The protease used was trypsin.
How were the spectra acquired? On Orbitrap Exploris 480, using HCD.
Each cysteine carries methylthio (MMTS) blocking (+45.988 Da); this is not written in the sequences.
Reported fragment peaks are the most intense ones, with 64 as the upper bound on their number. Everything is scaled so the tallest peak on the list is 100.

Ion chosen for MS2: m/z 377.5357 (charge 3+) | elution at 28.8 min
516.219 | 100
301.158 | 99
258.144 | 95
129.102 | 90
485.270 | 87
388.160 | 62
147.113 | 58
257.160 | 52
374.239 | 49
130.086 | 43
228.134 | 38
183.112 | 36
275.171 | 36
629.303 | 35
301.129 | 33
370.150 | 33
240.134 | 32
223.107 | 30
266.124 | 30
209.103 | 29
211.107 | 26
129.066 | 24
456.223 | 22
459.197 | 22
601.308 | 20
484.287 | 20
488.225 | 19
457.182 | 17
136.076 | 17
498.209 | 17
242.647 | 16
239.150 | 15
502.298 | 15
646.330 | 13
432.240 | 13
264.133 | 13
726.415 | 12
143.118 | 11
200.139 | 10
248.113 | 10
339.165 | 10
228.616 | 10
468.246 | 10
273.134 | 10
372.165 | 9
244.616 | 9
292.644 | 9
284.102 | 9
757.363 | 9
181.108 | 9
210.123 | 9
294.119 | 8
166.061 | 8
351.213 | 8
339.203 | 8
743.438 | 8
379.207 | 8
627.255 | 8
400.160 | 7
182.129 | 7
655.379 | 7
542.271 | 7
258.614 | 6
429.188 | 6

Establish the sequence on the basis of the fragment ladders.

A precursor at m/z 377.5357 with charge 3+ means a neutral mass of 1129.585 Da.

From the C-terminus, the y series, with water plus one proton (19.018) as its origin:
y1 147.113: +128.095 = K
y2 275.171: +128.058 = Q
y3 374.239: +99.068 = V
y4 502.298: +128.059 = Q
y(n) 743.438: +241.140 = a gap that could be L/I + Q
Difference between MH+ and the last y ion: 387.15 = a gap, left open

b ladder, read from the N-terminal end, beginning with a proton (1.007):
b(n) 388.160: +387.153 = a gap, left open
b(n) 459.197: +71.037 = A
b(n) 516.219: +57.022 = G
b(n) 629.303: +113.084 = L/I
b(n) 757.363: +128.060 = Q
Last b -> MH+ - H2O (whole peptide): 355.22 = a gap, left open

Sequence with mass gaps: [gap 387.153]AGLQVQK. Mass does not tell L from I, so L stands for either.

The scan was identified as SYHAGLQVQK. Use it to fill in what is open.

387.153: SYH, 387.154 by calculation
Total: 1129.588 Da calculated, 1129.585 Da from the precursor.

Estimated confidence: almost certain, 99%
Peaks accounted for: b(5) at 516.219, y(2)-NH3 at 258.144, y(1)-H2O at 129.102, y(4)-NH3 at 485.270, b(3) at 388.160, y(1) at 147.113, y(2)-H2O at 257.160, y(3) at 374.239, y(1)-NH3 at 130.086, int. QV at 228.134, y(2) at 275.171, b(6) at 629.303, int. YH at 301.129, b(3)-H2O at 370.150, a(2) at 223.107, int. HAG at 266.124, int. HA at 209.103, int. AG at 129.066, b(4) at 459.197, a(6) at 601.308, y(4)-H2O at 484.287, a(5) at 488.225, immonium Y at 136.076, b(5)-H2O at 498.209, y(4) at 502.298, y(8)-NH3++ at 432.240, y(7)-NH3 at 726.415, int. QV-CO at 200.139, int. YH-CO at 273.134, int. YHA at 372.165, b(7) at 757.363, int. HA-CO at 181.108, y(7) at 743.438, int. HAGL at 379.207, y(6)-NH3 at 655.379, b(5)++ at 258.614, int. YHAG at 429.188